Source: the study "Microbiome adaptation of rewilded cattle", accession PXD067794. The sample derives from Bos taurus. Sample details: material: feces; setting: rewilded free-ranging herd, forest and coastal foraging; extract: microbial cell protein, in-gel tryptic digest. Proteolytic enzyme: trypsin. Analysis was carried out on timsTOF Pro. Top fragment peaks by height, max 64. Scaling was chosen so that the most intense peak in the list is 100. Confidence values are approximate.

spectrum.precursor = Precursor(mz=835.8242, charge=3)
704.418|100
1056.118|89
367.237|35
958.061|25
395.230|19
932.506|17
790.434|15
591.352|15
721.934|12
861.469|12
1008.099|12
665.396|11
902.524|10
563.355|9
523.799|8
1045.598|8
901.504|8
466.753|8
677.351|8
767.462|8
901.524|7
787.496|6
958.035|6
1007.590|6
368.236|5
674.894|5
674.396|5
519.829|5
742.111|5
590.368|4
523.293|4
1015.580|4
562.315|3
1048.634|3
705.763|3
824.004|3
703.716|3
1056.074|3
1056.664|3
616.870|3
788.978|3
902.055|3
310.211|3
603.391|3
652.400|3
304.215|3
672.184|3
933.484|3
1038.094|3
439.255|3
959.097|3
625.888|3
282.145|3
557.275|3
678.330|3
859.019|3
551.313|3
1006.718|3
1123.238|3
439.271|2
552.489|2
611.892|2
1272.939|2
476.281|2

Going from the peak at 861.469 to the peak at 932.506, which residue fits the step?
The residue matching the gap of 71.037 is alanine (A), residue mass 71.037.

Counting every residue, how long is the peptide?
Length: 24 residues.

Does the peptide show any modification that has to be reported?
Yes (cyclisation to pyroglutamate on the N-terminus).

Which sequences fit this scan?
(-17.03)-QGLLPVLESLKVSILAAIDEASKK 0.99

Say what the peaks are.
282.145,b3
310.211,int. LPV
367.237,a4
395.230,b4
439.255,int. PVLE
466.753,y9++
523.293,y10++
562.315,y5
563.355,a6
591.352,b6
665.396,b13-H2O++
674.396,b13++
674.894,b13++ isotope
677.351,y6
721.934,b14-H2O++
742.111,y21+++
787.496,b15++
790.434,y7
861.469,y8
901.524,y17++
932.506,y9
958.061,y18++
1007.590,y19++
1008.099,y19++ isotope
1015.580,b10-H2O
1045.598,y10
1056.118,y20++